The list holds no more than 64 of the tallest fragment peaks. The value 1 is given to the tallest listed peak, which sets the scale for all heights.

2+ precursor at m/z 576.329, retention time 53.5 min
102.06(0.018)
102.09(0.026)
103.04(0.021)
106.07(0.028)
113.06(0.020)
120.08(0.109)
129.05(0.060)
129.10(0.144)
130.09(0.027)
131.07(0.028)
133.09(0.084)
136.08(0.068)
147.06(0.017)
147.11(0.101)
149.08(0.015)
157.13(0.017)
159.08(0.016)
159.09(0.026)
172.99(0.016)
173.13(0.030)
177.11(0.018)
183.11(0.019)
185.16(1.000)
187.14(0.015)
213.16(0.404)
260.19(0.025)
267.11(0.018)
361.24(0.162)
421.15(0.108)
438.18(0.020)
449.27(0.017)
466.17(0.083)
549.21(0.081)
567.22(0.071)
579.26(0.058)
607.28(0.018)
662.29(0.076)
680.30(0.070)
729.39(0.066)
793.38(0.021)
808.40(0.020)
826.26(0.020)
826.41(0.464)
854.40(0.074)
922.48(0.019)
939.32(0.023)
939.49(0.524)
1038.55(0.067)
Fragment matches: 147.11 y1 +K | 826.41 y6 | 939.49 y7 +I | 1038.55 y8 +V | 213.16 b2 +LV | 129.10 y1-H2O | 130.09 y1-NH3 | 680.30 y5-H2O | 808.40 y6-H2O | 185.16 a2 | 102.06 imm E | 136.08 imm Y
Possible sequences: {"LVIKQEYMK": "95%"}
Chemical formula: C53H90N12O14S
Theoretical neutral mass: 1150.6420 Da
Intensity explained: 66%
Backbone bonds with an ion: 4 of 8
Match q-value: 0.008
Measured neutral mass: 1150.643 Da
Residues the ladder does not order: K4-M8

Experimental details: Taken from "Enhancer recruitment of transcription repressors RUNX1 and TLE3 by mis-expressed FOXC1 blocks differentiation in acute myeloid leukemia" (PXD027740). Organism(s): Homo sapiens. The sample: strain: Fujioka; material: cultured cells, crosslinked nuclear lysate; clinical group: acute myeloid leukemia; treatment: IgG isotype control pull-down; extract: RIME immunoprecipitate. The digesting enzyme was trypsin. Which instrument and fragmentation? Q Exactive and HCD.